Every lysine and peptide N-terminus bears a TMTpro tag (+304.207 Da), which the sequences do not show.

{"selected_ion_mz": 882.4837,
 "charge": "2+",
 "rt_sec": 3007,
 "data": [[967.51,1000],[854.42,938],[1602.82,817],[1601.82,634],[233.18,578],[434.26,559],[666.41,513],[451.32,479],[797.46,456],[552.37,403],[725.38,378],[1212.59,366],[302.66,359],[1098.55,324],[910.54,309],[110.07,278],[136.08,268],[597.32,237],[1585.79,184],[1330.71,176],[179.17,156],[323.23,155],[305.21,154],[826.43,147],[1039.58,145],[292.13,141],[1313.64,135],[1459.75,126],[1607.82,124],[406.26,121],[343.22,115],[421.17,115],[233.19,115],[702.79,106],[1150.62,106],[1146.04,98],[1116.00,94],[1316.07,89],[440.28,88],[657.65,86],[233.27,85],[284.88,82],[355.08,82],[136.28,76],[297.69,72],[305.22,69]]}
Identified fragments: 451.32 y(1) +K, 552.37 y(2) +T, 666.41 y(3) +N, 797.46 y(4) +M, 910.54 y(5) +L, 1039.58 y(6) +E, 1330.71 y(8) +YQ, 434.26 b(1) +E, 597.32 b(2) +Y, 725.38 b(3) +Q, 854.42 b(4) +E, 967.51 b(5) +L, 1098.55 b(6) +M, 1212.59 b(7) +N, 1313.64 b(8) +T, 1150.62 y(7)-NH3, 406.26 a(1), 826.43 a(4), 292.13 internal-YQ, 421.17 internal-YQE, 136.08 imm. Y, 305.21 tag ion
Potential peptides:
#1 EYQELMNTK | 0.99
Formula: C65[13C]14H128N14[15N]4O24S; Matched intensity: 62%; Order not shown by the fragments: none

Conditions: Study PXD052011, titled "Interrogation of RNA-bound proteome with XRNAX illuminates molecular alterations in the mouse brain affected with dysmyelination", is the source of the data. The sample comes from Mus musculus. Sample details: material: whole brain. Enzymatic digestion was performed using trypsin. The fragmentation method was HCD, and the measurements were made on Q Exactive HF-X.